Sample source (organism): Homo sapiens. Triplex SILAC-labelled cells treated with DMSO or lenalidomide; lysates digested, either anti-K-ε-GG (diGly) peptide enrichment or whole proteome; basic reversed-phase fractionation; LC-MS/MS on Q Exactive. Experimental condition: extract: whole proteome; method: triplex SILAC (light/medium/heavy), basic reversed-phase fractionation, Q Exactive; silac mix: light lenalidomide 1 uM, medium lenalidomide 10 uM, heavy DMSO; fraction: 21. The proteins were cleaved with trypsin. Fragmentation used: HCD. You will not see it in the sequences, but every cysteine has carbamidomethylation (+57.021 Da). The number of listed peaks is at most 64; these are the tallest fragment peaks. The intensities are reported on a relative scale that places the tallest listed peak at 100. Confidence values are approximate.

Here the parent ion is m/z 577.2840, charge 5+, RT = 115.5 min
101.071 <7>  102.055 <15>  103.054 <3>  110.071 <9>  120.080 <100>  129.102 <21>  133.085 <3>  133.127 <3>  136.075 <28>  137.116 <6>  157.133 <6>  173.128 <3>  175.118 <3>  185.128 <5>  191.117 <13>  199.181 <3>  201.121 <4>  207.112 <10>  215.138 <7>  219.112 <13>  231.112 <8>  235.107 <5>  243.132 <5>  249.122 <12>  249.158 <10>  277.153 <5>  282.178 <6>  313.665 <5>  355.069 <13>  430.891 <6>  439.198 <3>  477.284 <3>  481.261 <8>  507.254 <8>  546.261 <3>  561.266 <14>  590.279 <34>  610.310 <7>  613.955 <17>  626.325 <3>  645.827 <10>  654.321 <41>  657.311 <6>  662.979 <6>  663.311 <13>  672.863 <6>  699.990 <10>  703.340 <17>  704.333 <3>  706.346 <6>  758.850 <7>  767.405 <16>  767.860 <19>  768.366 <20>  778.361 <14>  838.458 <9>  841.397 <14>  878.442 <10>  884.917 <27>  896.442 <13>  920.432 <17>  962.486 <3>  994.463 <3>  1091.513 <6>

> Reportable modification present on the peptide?
No, none to report.

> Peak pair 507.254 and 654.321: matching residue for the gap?
The step is 147.067; phenylalanine (F) has residue mass 147.068 and matches it.

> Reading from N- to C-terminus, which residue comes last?
Arginine (R).

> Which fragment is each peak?
102.055: immonium E, 120.080: immonium F, 136.075: immonium Y, 157.133: int. AL-CO, 175.118: y1, 185.128: int. AL, 191.117: int. AF-CO, 207.112: int. YA-CO, 215.138: int. IE-CO, 219.112: int. AF, 235.107: int. YA, 243.132: int. IE, 430.891: y11+++, 439.198: int. GYAF, 507.254: b5, 546.261: y9++, 561.266: y14+++, 590.279: y15+++, 610.310: y10++, 613.955: y16+++, 626.325: a6, 645.827: y11++, 654.321: b6, 662.979: y17+++, 663.311: y17+++ iso1, 703.340: y12++, 758.850: y13-H2O++, 767.405: b7, 767.860: y13++, 768.366: y13++ iso1, 778.361: y6, 841.397: y14++, 878.442: b8-H2O, 884.917: y15++, 896.442: b8, 920.432: y16++, 962.486: y8, 1091.513: y9

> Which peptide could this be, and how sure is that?
SKGYAFIEFASFEDAKEALNSCNKR 90%

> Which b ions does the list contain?
b5, b6, b7 and b8.

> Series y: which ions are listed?
y1, y6, y8, y9, y10, y11, y12, y13, y14, y15, y16 and y17.

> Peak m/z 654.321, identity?
The signal at m/z 654.321 is annotated b6: the first 6 residues (SKGYAF), charge 1+.

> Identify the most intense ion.
m/z 120.080 = immonium F; the immonium ion of phenylalanine.